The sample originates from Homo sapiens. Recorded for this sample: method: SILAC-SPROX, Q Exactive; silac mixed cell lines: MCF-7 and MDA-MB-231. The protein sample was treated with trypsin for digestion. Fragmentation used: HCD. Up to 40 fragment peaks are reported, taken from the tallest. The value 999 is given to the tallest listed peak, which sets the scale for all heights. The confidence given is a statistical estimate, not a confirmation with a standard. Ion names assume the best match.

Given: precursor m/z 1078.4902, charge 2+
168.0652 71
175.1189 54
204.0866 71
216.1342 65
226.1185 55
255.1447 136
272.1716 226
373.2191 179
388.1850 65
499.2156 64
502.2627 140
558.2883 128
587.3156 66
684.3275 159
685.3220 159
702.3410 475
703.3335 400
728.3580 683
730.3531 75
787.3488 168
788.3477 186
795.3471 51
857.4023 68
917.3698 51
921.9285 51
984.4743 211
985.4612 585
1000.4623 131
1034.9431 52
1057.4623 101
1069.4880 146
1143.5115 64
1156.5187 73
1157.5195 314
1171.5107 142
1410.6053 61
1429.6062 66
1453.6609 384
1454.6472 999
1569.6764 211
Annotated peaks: 175.12: y(1) | 272.17: y(2) | 373.22: y(3) | 502.26: y(4) | 728.36: y(6) | 857.40: y(7) | 985.46: y(9) | 1157.52: y(11) | 1454.65: y(14) | 1569.68: y(15) | 587.32: b(6) | 702.34: b(7) | 255.14: y(2)-NH3 | 684.33: b(7)-H2O | 685.32: b(7)-NH3 | 1410.61: b(15)-H2O | 1069.49: parent-H2O^2 | 216.13: internal SK | 388.19: internal GSKD
Interpretation: VSQGSKDPAEGDGAQ(+0.98)PEETPR [secure, 99%]
Modified residues: deamidation on Q15
Calculated monoisotopic mass: 2154.9665 Da
Mass error: -0.3 ppm
Matched intensity: 65%
Protein's organism: Homo sapiens